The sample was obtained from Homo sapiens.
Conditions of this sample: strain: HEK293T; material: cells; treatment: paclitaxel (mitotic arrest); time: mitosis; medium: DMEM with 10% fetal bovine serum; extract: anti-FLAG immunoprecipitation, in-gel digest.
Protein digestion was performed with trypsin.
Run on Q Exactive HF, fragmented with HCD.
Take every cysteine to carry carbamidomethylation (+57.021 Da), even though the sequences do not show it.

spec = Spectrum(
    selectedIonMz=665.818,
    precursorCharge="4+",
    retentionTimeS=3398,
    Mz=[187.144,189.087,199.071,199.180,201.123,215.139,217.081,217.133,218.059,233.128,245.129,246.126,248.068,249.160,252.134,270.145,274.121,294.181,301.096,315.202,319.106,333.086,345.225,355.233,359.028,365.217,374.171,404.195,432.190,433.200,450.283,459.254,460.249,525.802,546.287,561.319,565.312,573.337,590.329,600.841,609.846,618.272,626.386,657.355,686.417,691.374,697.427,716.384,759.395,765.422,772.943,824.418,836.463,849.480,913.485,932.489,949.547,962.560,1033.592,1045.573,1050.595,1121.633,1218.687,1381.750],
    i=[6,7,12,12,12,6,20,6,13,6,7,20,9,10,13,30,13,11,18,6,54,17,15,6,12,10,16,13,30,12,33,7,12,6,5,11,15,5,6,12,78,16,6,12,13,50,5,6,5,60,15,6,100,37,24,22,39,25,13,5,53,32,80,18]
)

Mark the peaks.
{"y3 +FKR": 450.283, "y4 +D": 565.312, "y6 +SI": 765.422, "y7 +A": 836.463, "y8 +I": 949.547, "y9 +T": 1050.595, "y9++": 525.802, "y10 +A": 1121.633, "y10++": 561.319, "y11 +P": 1218.687, "y11++": 609.846, "y12 +Y": 1381.750, "y12++": 691.374, "b2 +CS": 248.068, "b3 +A": 319.106, "b4 +I": 432.190, "b5 +W": 618.272, "y3-NH3++": 217.133, "y11-H2O++": 600.841, "b3-H2O": 301.096, "a4": 404.195, "int(TI-CO)": 187.144, "int(SE-CO)": 189.087, "int(SE-H2O)": 199.071, "int(SI)": 201.123, "int(TI)": 215.139, "int(SE)": 217.081, "int(GC)": 218.059, "int(PAT-H2O)": 252.134, "int(PAT)": 270.145, "int(WS)": 274.121, "int(DGC)": 333.086}

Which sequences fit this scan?
CSAIWSEDGCIYPATIASIDFKR
Confidence: 99%